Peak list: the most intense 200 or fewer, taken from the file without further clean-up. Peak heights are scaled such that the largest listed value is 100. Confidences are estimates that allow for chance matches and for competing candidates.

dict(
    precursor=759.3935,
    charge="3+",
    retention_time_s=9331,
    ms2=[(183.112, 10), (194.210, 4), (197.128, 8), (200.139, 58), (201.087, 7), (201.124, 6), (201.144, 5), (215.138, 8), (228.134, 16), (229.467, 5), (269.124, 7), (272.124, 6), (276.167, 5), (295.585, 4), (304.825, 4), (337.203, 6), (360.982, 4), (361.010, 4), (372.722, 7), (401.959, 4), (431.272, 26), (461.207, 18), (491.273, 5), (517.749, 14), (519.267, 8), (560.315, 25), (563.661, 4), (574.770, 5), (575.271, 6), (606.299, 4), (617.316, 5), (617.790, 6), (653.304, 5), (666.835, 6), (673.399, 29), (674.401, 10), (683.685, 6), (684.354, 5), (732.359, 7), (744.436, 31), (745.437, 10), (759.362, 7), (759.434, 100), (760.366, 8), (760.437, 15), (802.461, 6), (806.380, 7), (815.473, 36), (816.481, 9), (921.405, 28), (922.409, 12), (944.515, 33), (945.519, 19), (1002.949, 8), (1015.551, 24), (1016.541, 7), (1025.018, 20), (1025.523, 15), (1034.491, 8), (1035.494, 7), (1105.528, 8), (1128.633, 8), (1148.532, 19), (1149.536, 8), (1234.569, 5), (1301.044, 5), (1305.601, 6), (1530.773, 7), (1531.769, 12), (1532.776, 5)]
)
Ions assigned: y4 431.272; y5 +E 560.315; y6 +I 673.399; y6^2+ 337.203; y7 +A 744.436; y7^2+ 372.722; y8 +A 815.473; y9 +E 944.515; y10 +A 1015.551; y11 +L 1128.633; y15 1530.773; y20^2+ 1025.018; y20^3+ 683.685; b2 +NL 228.134; b11 1148.532; b11^2+ 574.770; b13^2+ +LA 666.835; a2 200.139; internal-LS-18 183.112; internal-AE 201.087; internal-LS 201.124; internal-PGN 269.124; internal-AEA 272.124; internal-PGNHL 519.267; internal-PGNHLS 606.299; a2 13C 201.144; b11^2+ 13C 575.271; y6 13C 674.401; y7 13C 745.437; y8 13C 816.481; y9 13C 945.519; y20^2+ 13C 1025.523; b11 13C 1149.536; y15 13C 1531.769; y15 13C2 1532.776
Suggested sequence: NLPGNHLSAEDLAEAAIEAGKR
Probability: 90%
PTMs: none
Calculated monoisotopic mass: 2275.1557 Da
Error: +1.3 ppm
Matched intensity: 59%
Source protein: Probable cytosol aminopeptidase (pepA, Q8KD74)
Residues: 197-218
Taxon: Chlorobaculum tepidum
Neutral mass: 2275.159 Da

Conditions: Sample species: Chlorobaculum tepidum TLS. Sample details: material: whole cell lysate; time: 40 hours post incubation. Proteolysis was carried out with trypsin. Fragmentation | HCD.